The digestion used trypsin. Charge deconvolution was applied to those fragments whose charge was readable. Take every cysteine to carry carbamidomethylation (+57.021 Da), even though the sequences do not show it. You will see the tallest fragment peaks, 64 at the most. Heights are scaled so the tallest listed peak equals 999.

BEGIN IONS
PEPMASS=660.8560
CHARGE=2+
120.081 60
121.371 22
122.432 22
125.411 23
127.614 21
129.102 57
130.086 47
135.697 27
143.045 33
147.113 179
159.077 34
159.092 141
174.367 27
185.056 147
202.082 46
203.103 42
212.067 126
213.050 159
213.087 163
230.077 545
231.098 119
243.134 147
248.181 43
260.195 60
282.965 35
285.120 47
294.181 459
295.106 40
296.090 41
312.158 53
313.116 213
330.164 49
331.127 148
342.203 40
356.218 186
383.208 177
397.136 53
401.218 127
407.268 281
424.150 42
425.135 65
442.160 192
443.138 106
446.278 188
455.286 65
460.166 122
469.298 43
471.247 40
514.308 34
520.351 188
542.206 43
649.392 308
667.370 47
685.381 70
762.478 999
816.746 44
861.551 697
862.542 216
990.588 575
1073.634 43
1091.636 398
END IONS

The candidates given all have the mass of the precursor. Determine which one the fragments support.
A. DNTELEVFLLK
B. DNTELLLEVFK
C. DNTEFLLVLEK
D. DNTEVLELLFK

(D)

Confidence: 0.99
Fragment matches:
y1	147.113
y2	294.181
y3	407.268
y4	520.351
y5	649.392
y6	762.478
y7	861.551
y8	990.588
y9	1091.636
b2	230.077
b3	331.127
b4	460.166
y1-18	129.102
y1-17	130.086
y9-18	1073.634
b2-18	212.067
b2-17	213.050
b3-18	313.116
b4-18	442.160
b4-17	443.138
b5-17	542.206
a2	202.082
internal TE-28	203.103
internal TE-18	213.087
internal TE	231.098
internal LE	243.134
internal TEV-18	312.158
internal TEV	330.164
internal EVL	342.203
internal LEL	356.218
internal VLEL	455.286
internal EVLE	471.247
immonium F	120.081